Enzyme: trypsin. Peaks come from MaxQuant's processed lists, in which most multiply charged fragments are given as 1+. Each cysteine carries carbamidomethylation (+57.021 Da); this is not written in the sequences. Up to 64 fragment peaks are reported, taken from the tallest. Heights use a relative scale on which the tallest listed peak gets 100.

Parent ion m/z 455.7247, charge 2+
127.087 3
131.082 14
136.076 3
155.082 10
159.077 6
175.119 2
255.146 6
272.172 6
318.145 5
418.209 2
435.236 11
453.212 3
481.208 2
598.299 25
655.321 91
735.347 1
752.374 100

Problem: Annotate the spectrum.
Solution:
ion	m/z
y6	752.374
y5	655.321
y4	598.299
a2	131.082
y3	435.236
int(PG)	155.082
y2	272.172
y2-NH3	255.146
b2	159.077
int(PGY)	318.145
imm Y	136.076
int(PG-CO)	127.087
y1	175.119
int(PGYY)	481.208
y3-NH3	418.209
y6-NH3	735.347

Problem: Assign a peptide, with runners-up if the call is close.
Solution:
  SAPGYYPR: secure

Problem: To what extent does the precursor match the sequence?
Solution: m/z (calc) = 455.7245; error = +0.4 ppm.

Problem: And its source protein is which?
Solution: Eukaryotic translation initiation factor 4 gamma 2 (SFRICE_015756, A0A2H1WB92, Spodoptera frugiperda), residues 413 to 420; number of other genes with the same peptide: 2.

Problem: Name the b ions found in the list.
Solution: b2.